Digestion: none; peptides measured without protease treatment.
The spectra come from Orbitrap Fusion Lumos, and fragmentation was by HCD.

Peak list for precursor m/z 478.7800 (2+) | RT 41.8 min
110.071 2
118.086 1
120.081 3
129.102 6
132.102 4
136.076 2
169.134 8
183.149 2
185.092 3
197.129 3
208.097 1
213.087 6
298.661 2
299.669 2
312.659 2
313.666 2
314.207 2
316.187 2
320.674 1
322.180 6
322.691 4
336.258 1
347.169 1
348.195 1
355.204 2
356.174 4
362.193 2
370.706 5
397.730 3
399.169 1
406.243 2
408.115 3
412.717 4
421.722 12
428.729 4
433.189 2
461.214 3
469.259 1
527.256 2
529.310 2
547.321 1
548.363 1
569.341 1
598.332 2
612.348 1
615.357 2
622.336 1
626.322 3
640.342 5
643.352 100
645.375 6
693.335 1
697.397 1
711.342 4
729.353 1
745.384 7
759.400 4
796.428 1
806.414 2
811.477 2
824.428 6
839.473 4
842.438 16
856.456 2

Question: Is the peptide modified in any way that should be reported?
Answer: No, nothing to report.

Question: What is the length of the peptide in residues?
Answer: Residues: 9.

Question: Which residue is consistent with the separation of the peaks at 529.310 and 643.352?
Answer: The difference is 114.042, which corresponds to asparagine (N), residue mass 114.043.

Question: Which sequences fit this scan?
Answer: TRITGNPVV, probability 0.95

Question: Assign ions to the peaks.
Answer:
* 643.352 = b6
* 169.134 = int PV-CO
* 322.180 = b6^2
* 370.706 = b7^2
* 839.473 = b8
* 626.322 = b6-NH3
* 197.129 = int PV
* 314.207 = y3
* 615.357 = a6
* 811.477 = a8
* 362.193 = b7-NH3^2
* 313.666 = b6-NH3^2
* 529.310 = b5
* 118.086 = y1
Apparently also in the isolation window: LPARDSPSL [z=2] - y1 132.102, y3 316.187, b6 640.342, y7 745.384, b8 824.428, y8 842.438